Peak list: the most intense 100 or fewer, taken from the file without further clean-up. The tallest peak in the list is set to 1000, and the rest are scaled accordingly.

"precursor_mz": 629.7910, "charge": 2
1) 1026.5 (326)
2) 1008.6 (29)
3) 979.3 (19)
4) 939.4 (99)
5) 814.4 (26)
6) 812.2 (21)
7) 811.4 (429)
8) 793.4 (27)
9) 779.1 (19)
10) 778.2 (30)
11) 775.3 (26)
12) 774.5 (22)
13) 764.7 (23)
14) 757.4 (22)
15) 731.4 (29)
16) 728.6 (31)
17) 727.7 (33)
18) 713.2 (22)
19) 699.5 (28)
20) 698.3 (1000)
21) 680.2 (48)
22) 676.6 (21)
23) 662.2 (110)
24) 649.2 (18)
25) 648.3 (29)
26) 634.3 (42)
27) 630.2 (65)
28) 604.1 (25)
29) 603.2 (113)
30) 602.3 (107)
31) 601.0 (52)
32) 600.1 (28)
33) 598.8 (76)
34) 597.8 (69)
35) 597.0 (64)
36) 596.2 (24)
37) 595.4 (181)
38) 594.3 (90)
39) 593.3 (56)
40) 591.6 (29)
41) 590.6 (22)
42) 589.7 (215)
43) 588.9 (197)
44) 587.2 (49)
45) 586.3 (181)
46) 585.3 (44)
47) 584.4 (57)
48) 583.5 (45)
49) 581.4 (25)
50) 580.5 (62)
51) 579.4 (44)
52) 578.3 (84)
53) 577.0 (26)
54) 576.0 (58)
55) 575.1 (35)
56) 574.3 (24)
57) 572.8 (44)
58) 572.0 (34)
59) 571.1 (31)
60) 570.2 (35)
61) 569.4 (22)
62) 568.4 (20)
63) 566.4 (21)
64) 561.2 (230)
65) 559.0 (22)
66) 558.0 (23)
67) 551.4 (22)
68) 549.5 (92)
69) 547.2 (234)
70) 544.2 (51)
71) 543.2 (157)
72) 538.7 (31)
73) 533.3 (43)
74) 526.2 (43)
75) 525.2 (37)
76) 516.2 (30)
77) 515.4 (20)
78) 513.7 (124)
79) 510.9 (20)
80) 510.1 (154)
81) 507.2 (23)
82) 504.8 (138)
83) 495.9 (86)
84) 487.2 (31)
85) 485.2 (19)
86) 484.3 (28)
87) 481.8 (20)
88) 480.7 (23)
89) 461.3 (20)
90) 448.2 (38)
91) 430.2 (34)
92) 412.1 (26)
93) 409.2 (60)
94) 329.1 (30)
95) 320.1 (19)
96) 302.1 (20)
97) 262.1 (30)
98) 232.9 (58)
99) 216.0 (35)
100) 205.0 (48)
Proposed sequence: TMSQLSTTM(+15.99)SR (prob. 0.99)
Modified residues: oxidation on M9
Mass error: -1.5 ppm
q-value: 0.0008
Precursor neutral mass: 1257.567 Da
Residues whose order the peaks leave open: T1-M2, S10-R11
Annotated peaks: a2 (205.0) | y2 (262.1) | b3-H2O (302.1) | b3 (320.1) | y3 (409.2) | b4-H2O (430.2) | b4 (448.2) | y9-H2O²⁺ (504.8) | y4 (510.1) | y9²⁺ (513.7) | b5-H2O (543.2) | b5 (561.2) | y5-H2O (593.3) | b6 (648.3) | y6-H2O (680.2) | y6 (698.3) | b7-H2O (731.4) | y7-H2O (793.4) | y7 (811.4) | y7 13C (812.2) | y8 (939.4) | b9-H2O (979.3) | y9 (1026.5)

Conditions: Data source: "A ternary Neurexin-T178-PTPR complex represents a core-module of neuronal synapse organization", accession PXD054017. Organisms in this study: Mus musculus and Rattus norvegicus. Experimental condition: material: brain membrane fraction; treatment: affinity purification with anti-NXPH3; method: Orbitrap Elite, CID top10. The enzyme used for digestion was trypsin. Fragmentation was carried out by CID. Fragment m/z values are accurate only to about 0.5.